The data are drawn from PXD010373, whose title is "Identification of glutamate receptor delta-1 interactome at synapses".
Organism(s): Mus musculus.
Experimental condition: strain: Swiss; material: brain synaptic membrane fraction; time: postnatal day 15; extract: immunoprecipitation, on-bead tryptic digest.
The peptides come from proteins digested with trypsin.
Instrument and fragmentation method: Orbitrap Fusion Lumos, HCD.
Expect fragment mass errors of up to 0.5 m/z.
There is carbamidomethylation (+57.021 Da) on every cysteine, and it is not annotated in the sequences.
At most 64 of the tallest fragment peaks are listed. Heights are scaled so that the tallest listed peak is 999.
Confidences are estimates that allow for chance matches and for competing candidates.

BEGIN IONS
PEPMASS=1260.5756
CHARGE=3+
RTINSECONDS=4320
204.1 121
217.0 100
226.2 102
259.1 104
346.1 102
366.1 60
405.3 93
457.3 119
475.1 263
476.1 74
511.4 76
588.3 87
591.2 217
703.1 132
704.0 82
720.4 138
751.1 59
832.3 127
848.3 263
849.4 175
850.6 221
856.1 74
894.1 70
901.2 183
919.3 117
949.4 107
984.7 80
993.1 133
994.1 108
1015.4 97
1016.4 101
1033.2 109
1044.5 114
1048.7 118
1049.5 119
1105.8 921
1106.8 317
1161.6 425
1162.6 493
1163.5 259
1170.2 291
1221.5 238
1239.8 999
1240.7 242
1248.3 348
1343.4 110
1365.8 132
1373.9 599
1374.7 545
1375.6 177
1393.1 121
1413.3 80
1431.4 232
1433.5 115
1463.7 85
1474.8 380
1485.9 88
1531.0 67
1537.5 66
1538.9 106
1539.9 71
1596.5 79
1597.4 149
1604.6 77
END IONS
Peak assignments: 405.3 (y3) | 591.2 (y5) | 720.4 (y6) | 848.3 (y7) | 1162.6 (y10) | 1105.8 (y20 2+) | 1373.9 (y24 2+) | 1431.4 (y25 2+) | 1474.8 (y26 2+) | 1596.5 (y28 2+) | 217.0 (b2) | 346.1 (b3) | 475.1 (b4) | 588.3 (b5) | 703.1 (b6) | 832.3 (b7) | 919.3 (b8) | 1033.2 (b9) | 984.7 (y18-H2O 2+) | 1161.6 (y21-H2O 2+) | 457.3 (b4-H2O) | 1015.4 (b9-H2O) | 1016.4 (b9-NH3) | 1048.7 (y19-H2O 2+ or y9) | 476.1 (b4 isotope) | 849.4 (y7 isotope) | 1163.5 (y10 isotope)
Candidates:
- SEEELDESNPFYEPKPTSPNN[+0.9840]LVNTVQEGETER [0.30]
- SEEELDESNPFYEPKPTSPNNLVNTVQ[+0.9840]EGETER [0.15]
- SEEELDESNPFYEPKPTSPNNLVNTVQEGETER picked at isotope +1 [0.15]
- SEEELDESN[+0.9840]PFYEPKPTSPNNLVNTVQEGETER [0.10]
Precursor neutral mass: 3778.705 Da